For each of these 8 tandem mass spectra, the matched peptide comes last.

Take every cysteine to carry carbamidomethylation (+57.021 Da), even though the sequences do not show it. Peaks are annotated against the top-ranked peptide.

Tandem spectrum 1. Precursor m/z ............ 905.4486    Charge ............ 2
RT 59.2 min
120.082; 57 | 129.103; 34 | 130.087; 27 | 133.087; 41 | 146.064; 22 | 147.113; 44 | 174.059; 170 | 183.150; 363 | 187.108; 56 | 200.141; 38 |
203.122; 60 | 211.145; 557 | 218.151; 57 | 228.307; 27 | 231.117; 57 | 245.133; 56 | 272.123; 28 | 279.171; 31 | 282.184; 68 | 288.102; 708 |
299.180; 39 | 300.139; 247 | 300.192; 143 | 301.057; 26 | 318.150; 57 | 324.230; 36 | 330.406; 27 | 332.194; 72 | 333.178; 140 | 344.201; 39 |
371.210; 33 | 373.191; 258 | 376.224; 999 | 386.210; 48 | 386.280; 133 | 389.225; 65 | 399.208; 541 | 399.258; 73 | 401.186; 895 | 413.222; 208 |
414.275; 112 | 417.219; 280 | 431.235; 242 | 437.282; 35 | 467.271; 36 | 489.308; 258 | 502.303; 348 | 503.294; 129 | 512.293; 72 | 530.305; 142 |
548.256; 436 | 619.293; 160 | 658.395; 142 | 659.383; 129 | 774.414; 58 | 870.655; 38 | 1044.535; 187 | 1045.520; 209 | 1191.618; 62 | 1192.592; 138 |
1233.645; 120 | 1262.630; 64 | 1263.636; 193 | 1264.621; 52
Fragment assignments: 147.113 = y(1) | 218.151 = y(2) | 332.194 = y(3) | 502.303 = y(5) | 658.395 = y(7) | 1044.535 = y(11) | 174.059 = b(1) | 288.102 = b(2) | 401.186 = b(3) | 548.256 = b(4) | 619.293 = b(5) | 129.103 = y(1)-H2O | 130.087 = y(1)-NH3 | 200.141 = y(2)-H2O | 146.064 = a(1) | 373.191 = a(3) | 272.123 = int(GDV) | 120.082 = imm. F
Call: [Acetyl]-MNLFAFGDVDGVGINAK (secure, 99%)
PTMs: acetylation on the N-terminus; Precursor mass error: +3.3 ppm; From protein: NHL repeat-containing protein 2 (NHLRC2, Q8NBF2); Neutral mass: 1808.883 Da; Residues the ladder does not order: G7-D10, G11-V12, G13-I14

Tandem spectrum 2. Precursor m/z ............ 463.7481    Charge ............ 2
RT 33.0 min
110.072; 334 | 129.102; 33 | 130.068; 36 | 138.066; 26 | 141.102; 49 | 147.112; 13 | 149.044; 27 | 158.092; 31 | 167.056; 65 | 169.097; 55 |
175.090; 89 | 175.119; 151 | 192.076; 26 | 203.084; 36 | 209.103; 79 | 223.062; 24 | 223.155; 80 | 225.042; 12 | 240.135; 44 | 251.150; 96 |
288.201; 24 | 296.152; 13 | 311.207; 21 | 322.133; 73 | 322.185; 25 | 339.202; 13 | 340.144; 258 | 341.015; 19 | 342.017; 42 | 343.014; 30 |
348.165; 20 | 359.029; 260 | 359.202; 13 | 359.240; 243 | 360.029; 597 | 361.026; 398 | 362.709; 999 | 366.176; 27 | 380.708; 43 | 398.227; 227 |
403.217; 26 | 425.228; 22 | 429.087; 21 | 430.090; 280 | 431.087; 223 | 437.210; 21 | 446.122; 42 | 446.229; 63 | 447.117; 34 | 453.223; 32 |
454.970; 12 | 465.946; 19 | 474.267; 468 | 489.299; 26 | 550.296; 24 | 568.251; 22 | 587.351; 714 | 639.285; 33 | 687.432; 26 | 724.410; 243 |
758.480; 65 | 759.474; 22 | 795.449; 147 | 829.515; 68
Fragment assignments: 175.119 = y(1) | 288.201 = y(2) | 359.240 = y(3) | 474.267 = y(4) | 587.351 = y(5) | 724.410 = y(6) | 362.709 = y(6)²⁺ | 795.449 = y(7) | 398.227 = y(7)²⁺ | 203.084 = b(2) | 340.144 = b(3) | 453.223 = b(4) | 568.251 = b(5) | 158.092 = y(1)-NH3 | 322.133 = b(3)-H2O | 175.090 = a(2) | 209.103 = int(AH) | 223.155 = int(HL-CO) | 251.150 = int(HL) | 322.185 = int(AHL) | 366.176 = int(HLD) | 437.210 = int(AHLD) | 110.072 = imm. H
Call: MAHLDAIR (secure, 99%)
PTMs: none; Precursor mass error: +1.4 ppm; From protein: Coiled-coil domain-containing protein 90B, mitochondrial (CCDC90B, Q9GZT6); Neutral mass: 925.482 Da; Residues the ladder does not order: none

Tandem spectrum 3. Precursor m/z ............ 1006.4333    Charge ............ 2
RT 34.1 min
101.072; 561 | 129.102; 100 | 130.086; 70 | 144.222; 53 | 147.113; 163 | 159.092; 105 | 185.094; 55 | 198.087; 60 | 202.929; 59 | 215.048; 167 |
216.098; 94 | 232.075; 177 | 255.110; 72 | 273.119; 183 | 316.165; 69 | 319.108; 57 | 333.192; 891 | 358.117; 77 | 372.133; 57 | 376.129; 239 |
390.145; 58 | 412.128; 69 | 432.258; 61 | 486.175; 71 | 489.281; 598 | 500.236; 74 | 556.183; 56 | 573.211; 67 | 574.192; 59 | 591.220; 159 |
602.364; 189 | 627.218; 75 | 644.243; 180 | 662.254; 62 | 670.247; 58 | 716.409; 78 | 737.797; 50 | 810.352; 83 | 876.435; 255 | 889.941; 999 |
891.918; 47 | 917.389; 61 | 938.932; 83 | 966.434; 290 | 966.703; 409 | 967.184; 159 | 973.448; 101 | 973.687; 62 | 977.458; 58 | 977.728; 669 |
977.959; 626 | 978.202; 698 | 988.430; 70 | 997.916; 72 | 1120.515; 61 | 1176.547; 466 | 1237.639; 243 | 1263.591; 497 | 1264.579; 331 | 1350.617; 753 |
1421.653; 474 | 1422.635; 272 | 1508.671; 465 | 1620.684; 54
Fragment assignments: 147.113 = y(1) | 333.192 = y(2) | 432.258 = y(3) | 489.281 = y(4) | 602.364 = y(5) | 716.409 = y(6) | 876.435 = y(7) | 1176.547 = y(10) | 1263.591 = y(11) | 1350.617 = y(12) | 1421.653 = y(13) | 1508.671 = y(14) | 216.098 = b(2) | 376.129 = b(3) | 591.220 = b(5) | 662.254 = b(6) | 129.102 = y(1)-H2O | 130.086 = y(1)-NH3 | 316.165 = y(2)-NH3 | 810.352 = y(15)-NH3²⁺ | 198.087 = b(2)-H2O | 358.117 = b(3)-H2O | 486.175 = b(4)-H2O | 573.211 = b(5)-H2O | 574.192 = b(5)-NH3 | 644.243 = b(6)-H2O | 997.916 = precursor-NH3²⁺ | 101.072 = imm. Q | 159.092 = imm. W
Call: SQCQSASSGNECNLGVWK (secure, 99%)
PTMs: only the fixed ones; Precursor mass error: -0.2 ppm; From protein: Trinucleotide repeat-containing gene 6B protein (TNRC6B, Q9UPQ9); Neutral mass: 2010.852 Da; Residues the ladder does not order: S1-Q2, G9-E11

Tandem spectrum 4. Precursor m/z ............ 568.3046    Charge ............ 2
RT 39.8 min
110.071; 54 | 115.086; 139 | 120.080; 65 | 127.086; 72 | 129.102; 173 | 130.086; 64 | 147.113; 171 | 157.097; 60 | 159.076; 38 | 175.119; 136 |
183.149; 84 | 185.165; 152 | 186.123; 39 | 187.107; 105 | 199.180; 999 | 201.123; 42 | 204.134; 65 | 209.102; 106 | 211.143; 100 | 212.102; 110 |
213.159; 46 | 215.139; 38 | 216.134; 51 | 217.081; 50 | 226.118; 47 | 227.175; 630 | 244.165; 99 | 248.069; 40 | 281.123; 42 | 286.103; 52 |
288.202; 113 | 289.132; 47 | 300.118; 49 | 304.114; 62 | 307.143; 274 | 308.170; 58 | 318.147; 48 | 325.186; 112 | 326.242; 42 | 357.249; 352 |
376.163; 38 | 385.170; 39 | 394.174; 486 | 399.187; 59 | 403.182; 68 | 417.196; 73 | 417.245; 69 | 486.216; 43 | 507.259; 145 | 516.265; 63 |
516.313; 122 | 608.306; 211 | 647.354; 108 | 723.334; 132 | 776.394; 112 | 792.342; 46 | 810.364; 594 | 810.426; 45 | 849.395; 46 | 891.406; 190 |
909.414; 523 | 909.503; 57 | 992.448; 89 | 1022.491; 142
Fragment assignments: 147.113 = y(1) | 307.143 = y(2) | 394.174 = y(3) | 507.259 = y(4) | 608.306 = y(5) | 723.334 = y(6) | 810.364 = y(7) | 227.175 = b(2) | 326.242 = b(3) | 129.102 = y(1)-H2O | 130.086 = y(1)-NH3 | 289.132 = y(2)-H2O | 376.163 = y(3)-H2O | 199.180 = a(2) | 185.165 = int(LV-CO) | 187.107 = int(VS) | 201.123 = int(LS) | 213.159 = int(LV) | 215.139 = int(TL) | 217.081 = int(DT) | 248.069 = int(SC) | 286.103 = int(SDT-H2O) | 304.114 = int(SDT) | 403.182 = int(VSDT) | 417.196 = int(SDTL)
Call: ILVSDTLSCK (secure, 99%)
PTMs: only the fixed ones; Precursor mass error: -0.7 ppm; From protein: Tyrosine-protein kinase Lck (LCK, P06239); Neutral mass: 1134.595 Da; Residues the ladder does not order: none

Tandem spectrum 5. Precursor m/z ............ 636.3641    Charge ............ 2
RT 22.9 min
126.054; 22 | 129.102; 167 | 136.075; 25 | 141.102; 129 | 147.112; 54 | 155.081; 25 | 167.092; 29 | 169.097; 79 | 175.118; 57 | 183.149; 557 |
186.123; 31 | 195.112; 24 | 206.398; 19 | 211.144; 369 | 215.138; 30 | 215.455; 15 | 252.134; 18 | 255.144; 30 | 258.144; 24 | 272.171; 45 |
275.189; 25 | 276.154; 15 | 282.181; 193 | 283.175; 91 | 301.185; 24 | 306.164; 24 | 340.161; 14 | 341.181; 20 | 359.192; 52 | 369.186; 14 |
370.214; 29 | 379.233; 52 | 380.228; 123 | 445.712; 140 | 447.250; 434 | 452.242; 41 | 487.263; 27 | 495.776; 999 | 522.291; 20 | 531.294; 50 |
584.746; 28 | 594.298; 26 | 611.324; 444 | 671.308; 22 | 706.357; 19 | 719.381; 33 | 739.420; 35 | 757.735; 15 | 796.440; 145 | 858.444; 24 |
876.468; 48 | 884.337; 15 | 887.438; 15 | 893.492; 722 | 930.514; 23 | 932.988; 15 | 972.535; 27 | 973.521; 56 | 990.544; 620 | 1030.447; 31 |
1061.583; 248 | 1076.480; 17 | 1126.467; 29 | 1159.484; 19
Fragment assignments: 175.118 = y(1) | 272.171 = y(2) | 611.324 = y(5) | 739.420 = y(6) | 370.214 = y(6)²⁺ | 796.440 = y(7) | 893.492 = y(8) | 447.250 = y(8)²⁺ | 990.544 = y(9) | 495.776 = y(9)²⁺ | 1061.583 = y(10) | 531.294 = y(10)²⁺ | 211.144 = b(2) | 282.181 = b(3) | 379.233 = b(4) | 255.144 = y(2)-NH3 | 369.186 = y(3)-NH3 | 594.298 = y(5)-NH3 | 876.468 = y(8)-NH3 | 973.521 = y(9)-NH3 | 487.263 = y(9)-NH3²⁺ | 183.149 = a(2) | 141.102 = int(AP-CO) | 155.081 = int(PG) | 169.097 = int(AP) | 186.123 = int(GK) | 195.112 = int(PP) | 252.134 = int(PPG) | 283.175 = int(PGK) | 340.161 = int(PQN) | 380.228 = int(PPGK)
Call: PIAPPGKPQNPR (secure, 99%)
PTMs: none; Precursor mass error: -0.8 ppm; From protein: Titin (TTN, Q8WZ42); Neutral mass: 1270.714 Da; Residues the ladder does not order: P1-I2, P8-N10

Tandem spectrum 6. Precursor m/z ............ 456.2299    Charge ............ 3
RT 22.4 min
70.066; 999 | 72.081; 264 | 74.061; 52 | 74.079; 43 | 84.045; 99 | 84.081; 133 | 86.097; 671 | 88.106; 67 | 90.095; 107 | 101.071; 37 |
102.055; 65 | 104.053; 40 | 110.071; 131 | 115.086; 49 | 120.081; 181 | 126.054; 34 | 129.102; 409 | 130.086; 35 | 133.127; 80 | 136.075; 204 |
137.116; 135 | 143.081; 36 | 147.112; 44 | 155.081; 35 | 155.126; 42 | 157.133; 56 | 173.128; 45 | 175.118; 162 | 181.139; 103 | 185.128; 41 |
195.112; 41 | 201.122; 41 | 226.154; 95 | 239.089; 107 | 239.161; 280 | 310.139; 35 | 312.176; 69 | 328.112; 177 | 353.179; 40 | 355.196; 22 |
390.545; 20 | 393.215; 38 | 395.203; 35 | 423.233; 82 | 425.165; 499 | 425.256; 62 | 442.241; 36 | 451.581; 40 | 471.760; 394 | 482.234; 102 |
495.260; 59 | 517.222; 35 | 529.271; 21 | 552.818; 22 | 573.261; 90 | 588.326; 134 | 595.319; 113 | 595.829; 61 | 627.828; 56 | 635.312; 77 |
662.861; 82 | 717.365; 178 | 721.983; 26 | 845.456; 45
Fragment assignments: 175.118 = y(1) | 312.176 = y(2) | 425.256 = y(3) | 588.326 = y(4) | 717.365 = y(5) | 845.456 = y(6) | 423.233 = y(6)²⁺ | 471.760 = y(7)²⁺ | 529.271 = y(8)²⁺ | 635.312 = y(10)²⁺ | 195.112 = b(2) | 310.139 = b(3) | 425.165 = b(4) | 226.154 = int(PK) | 328.112 = int(PDD) | 355.196 = int(PKE) | 70.066 = imm. P | 84.045 = imm. E-H2O | 84.081 = imm. K-NH3 | 86.097 = imm. L/I | 102.055 = imm. E | 110.071 = imm. H | 136.075 = imm. Y
Call: PPDDPKEYIHR (secure, 99%)
PTMs: none; Precursor mass error: +0.1 ppm; From protein: ATP-dependent RNA helicase DDX18 (DDX18, Q9NVP1); Neutral mass: 1365.668 Da; Residues the ladder does not order: none

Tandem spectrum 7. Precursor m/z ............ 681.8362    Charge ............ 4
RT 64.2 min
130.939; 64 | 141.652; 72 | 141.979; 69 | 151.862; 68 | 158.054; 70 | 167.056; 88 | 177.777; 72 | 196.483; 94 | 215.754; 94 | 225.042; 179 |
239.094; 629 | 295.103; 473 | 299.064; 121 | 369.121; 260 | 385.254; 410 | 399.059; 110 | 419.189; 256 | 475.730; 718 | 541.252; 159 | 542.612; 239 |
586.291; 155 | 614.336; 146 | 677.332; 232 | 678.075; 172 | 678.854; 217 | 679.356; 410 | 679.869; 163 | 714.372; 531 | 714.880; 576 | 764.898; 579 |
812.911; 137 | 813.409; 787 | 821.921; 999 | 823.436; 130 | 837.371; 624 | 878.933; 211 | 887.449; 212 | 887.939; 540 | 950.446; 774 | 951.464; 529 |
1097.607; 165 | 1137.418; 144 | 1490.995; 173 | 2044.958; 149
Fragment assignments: 385.254 = y(3) | 614.336 = y(10)²⁺ | 678.854 = y(11)²⁺ | 714.372 = y(12)²⁺ | 764.898 = y(13)²⁺ | 821.921 = y(14)²⁺ | 887.449 = y(15)²⁺ | 837.371 = b(8) | 419.189 = b(8)²⁺ | 950.446 = b(9) | 475.730 = b(9)²⁺ | 541.252 = b(10)²⁺ | 812.911 = y(14)-H2O²⁺ | 813.409 = y(14)-NH3²⁺ | 878.933 = y(15)-NH3²⁺ | 677.332 = precursor-NH3⁴⁺ | 679.356 = y(11)²⁺ isotope | 714.880 = y(12)²⁺ isotope
Call: PAHETTAELMNTAEMFLSNHIPLR as its M+1 isotope (probable, 90%)
PTMs: none; From protein: UDP-glucose:glycoprotein glucosyltransferase 1 (UGGT1, Q9NYU2); Neutral mass: 2723.316 Da (M+1 peak); Residues the ladder does not order: P1-E8, M15-I21, P22-R24

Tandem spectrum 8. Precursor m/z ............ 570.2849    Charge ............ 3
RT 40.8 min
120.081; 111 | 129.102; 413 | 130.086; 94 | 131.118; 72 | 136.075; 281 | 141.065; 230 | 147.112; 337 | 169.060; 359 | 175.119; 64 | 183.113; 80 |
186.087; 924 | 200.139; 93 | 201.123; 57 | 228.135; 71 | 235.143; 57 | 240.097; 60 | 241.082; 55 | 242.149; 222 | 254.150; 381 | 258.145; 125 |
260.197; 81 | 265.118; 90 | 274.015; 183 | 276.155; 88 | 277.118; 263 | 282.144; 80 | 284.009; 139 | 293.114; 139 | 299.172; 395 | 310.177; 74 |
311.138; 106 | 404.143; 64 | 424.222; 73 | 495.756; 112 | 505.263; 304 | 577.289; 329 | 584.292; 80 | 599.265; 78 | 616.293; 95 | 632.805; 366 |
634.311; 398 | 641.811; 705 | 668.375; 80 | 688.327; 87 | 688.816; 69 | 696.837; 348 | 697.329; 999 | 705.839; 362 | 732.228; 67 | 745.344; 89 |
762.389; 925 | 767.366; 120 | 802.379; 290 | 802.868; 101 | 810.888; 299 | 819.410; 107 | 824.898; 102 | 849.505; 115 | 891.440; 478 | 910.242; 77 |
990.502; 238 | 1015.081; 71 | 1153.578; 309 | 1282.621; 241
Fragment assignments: 147.112 = y(1) | 276.155 = y(2) | 505.263 = y(4) | 634.311 = y(5) | 762.389 = y(6) | 891.440 = y(7) | 990.502 = y(8) | 495.756 = y(8)²⁺ | 1153.578 = y(9) | 577.289 = y(9)²⁺ | 1282.621 = y(10) | 641.811 = y(10)²⁺ | 705.839 = y(11)²⁺ | 819.410 = y(13)²⁺ | 186.087 = b(2) | 299.172 = b(3) | 129.102 = y(1)-H2O | 130.086 = y(1)-NH3 | 258.145 = y(2)-H2O | 616.293 = y(5)-H2O | 632.805 = y(10)-H2O²⁺ | 696.837 = y(11)-H2O²⁺ | 697.329 = y(11)-NH3²⁺ | 810.888 = y(13)-NH3²⁺ | 169.060 = b(2)-NH3 | 282.144 = b(3)-NH3 | 200.139 = int(NL-CO) | 228.135 = int(NL) | 242.149 = int(LQ) | 265.118 = int(EY-CO) | 293.114 = int(EY) | 136.075 = imm. Y
Call: ANLQEYVEKETQEK (secure, 99%)
PTMs: none; Precursor mass error: +0.8 ppm; From protein: Microtubule-associated tumor suppressor candidate 2 (MTUS2, Q5JR59); Neutral mass: 1707.833 Da; Residues the ladder does not order: T11-Q12

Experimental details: Sample species: Homo sapiens. Peptide fragmentation: HCD.